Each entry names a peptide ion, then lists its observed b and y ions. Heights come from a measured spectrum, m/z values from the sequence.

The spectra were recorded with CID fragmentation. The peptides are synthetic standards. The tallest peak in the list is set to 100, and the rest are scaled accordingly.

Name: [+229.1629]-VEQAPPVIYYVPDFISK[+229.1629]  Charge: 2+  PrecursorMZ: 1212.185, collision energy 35
(376.276, 3) y1
(458.281, 17) b2
(463.308, 12) y2
(576.392, 4) y3
(586.340, 44) b3
(657.377, 72) b4
(723.460, 38) y4
(754.430, 6) b5
(838.487, 2) y5
(884.000, 23) y13^2
(935.540, 100) y6
(950.551, 20) b7
(1034.608, 19) y7
(1063.635, 29) b8
(1197.672, 9) y8
(1226.698, 10) b9
(1360.735, 35) y9
(1389.762, 17) b10
(1473.819, 15) y10
(1488.830, 34) b11
(1572.887, 2) y11
(1669.940, 9) y12
(1700.910, 10) b13
(1766.993, 65) y13
(1838.030, 7) y14
(1847.978, 2) b14
(1961.062, 3) b15
(1966.089, 2) y15

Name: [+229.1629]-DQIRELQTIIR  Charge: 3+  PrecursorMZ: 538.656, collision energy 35
(175.119, 14) y1
(288.203, 4) y2
(315.700, 1) y5^2
(345.197, 38) b1
(371.724, 17) b4^2
(401.287, 5) y3
(436.245, 11) b5^2
(473.256, 21) b2
(492.787, 8) b6^2
(502.335, 19) y4
(514.814, 5) y8^2
(556.817, 10) b7^2
(571.356, 10) y9^2
(586.340, 16) b3
(607.341, 70) b8^2
(630.393, 19) y5
(635.385, 100) y10^2
(663.883, 85) b9^2
(720.425, 59) b10^2
(742.441, 1) b4
(743.477, 18) y6
(872.520, 15) y7
(1213.674, 1) b8
(1326.758, 1) b9

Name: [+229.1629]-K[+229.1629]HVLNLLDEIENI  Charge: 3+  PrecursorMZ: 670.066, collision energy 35
(246.145, 5) y2
(294.218, 2) b1^2
(375.187, 3) y3
(525.845, 2) b5^2
(582.387, 7) b6^2
(617.314, 3) y5
(638.929, 8) b7^2
(696.442, 8) b8^2
(760.964, 54) b9^2
(817.506, 34) b10^2
(882.027, 100) b11^2
(939.048, 49) b12^2

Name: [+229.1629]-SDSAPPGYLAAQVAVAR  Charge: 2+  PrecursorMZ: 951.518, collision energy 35
(317.202, 3) b1
(416.262, 2) y4
(432.229, 35) b2
(515.330, 2) y5
(519.261, 27) b3
(559.819, 6) y11^2
(590.298, 39) b4
(608.346, 1) y12^2
(643.389, 3) y6
(656.872, 16) y13^2
(687.351, 5) b5
(714.426, 5) y7
(785.463, 8) y8
(841.425, 3) b7
(898.547, 10) y9
(1004.489, 7) b8
(1061.610, 3) y10
(1117.573, 5) b9
(1118.632, 8) y11
(1188.610, 3) b10
(1215.684, 19) y12
(1259.647, 4) b11
(1312.737, 100) y13
(1383.774, 10) y14
(1387.706, 2) b12
(1470.806, 29) y15
(1486.774, 3) b13
(1557.811, 1) b14
(1585.833, 4) y16
(1656.879, 2) b15
(1727.917, 2) b16

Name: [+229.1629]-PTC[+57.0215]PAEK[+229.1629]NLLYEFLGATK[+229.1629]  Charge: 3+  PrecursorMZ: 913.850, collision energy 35
(376.276, 41) y1
(428.271, 4) b2
(433.271, 7) y6^2
(477.323, 19) y2
(497.792, 7) y7^2
(548.361, 22) y3
(579.324, 4) y8^2
(588.301, 15) b3
(605.382, 100) y4
(621.849, 11) b7^2
(635.866, 4) y9^2
(678.871, 30) b8^2
(685.354, 7) b4
(692.408, 7) y10^2
(718.466, 44) y5
(735.413, 52) b9^2
(749.429, 22) y11^2
(756.391, 19) b5
(791.955, 70) b10^2
(865.534, 52) y6
(873.487, 89) b11^2
(885.434, 89) b6
(928.058, 33) y12^2
(938.008, 56) b12^2
(994.577, 30) y7
(1011.542, 93) b13^2
(1028.098, 15) y14^2
(1068.084, 59) b14^2
(1096.595, 48) b15^2
(1132.114, 26) b16^2
(1156.640, 19) y16^2
(1157.640, 48) y8
(1182.637, 26) b17^2
(1207.164, 11) y17^2
(1242.692, 11) b7
(1270.724, 26) y9
(1356.735, 7) b8
(1469.819, 7) b9
(1497.851, 11) y11
(1582.903, 4) b10
(1875.009, 4) b12